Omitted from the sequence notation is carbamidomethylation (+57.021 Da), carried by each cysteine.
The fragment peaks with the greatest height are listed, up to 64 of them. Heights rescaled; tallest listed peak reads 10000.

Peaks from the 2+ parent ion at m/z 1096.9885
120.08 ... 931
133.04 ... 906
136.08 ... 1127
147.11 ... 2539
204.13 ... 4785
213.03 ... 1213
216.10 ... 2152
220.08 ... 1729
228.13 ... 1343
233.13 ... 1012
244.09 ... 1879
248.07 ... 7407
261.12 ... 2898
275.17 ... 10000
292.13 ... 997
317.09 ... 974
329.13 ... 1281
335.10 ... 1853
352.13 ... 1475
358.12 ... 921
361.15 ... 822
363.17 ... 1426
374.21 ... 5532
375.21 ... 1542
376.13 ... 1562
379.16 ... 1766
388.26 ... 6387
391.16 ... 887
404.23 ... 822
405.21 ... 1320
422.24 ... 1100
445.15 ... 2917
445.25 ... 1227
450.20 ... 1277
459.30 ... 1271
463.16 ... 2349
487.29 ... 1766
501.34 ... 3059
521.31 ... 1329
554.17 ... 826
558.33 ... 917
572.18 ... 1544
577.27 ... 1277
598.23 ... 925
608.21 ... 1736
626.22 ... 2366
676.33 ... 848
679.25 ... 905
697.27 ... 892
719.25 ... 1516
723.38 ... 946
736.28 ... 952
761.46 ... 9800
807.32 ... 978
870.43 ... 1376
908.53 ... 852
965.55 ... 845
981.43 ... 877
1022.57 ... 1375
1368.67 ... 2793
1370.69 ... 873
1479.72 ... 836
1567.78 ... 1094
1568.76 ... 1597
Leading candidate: SCSQYAQGCEGGFPYLIAGK
Estimated confidence: confident, 99%
Modifications: only the fixed ones; Molecular formula: C95H141N25O31S2; Precursor mass error: -1.9 ppm; Bonds covered: 15 of 19; From protein: Dipeptidyl peptidase 1 (CTSC, P53634); Position in protein: 290-309; Organism: Homo sapiens; Observed mass: 2191.962 Da
Assigned peaks: 120.08 = imm F, 133.04 = imm C(cam), 136.08 = imm Y, 147.11 = y1, 204.13 = y2, 216.10 = internal-SQ, 220.08 = a2, 233.13 = internal-PY-CO, 244.09 = internal-EGG, 248.07 = b2, 261.12 = internal-PY, 275.17 = y3, 292.13 = internal-QY, 317.09 = b3-H2O, 335.10 = b3, 358.12 = internal-CSQ-H2O, 361.15 = internal-SQY-H2O, 363.17 = internal-QYA, 374.21 = internal-PYL, 376.13 = internal-CSQ, 379.16 = internal-SQY, 388.26 = y4, 391.16 = internal-EGGF, 445.15 = b4-H2O, 450.20 = internal-SQYA, 463.16 = b4, 487.29 = internal-PYLI, 501.34 = y5, 558.33 = internal-PYLIA, 598.23 = a5, 608.21 = b5-H2O, 626.22 = b5, 679.25 = b6-H2O, 697.27 = b6, 761.46 = y7, 807.32 = b7-H2O, 908.53 = y8, 965.55 = y9, 1022.57 = y10, 1368.67 = y13

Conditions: The sample originates from Homo sapiens. Experimental condition: clinical group: histologically normal; time: adult; material: monocytes; extract: basic reversed-phase peptide fractionation; method: basic reversed-phase fractionation, LTQ Orbitrap Elite; fraction: 25. The technique used to fragment the peptides was HCD.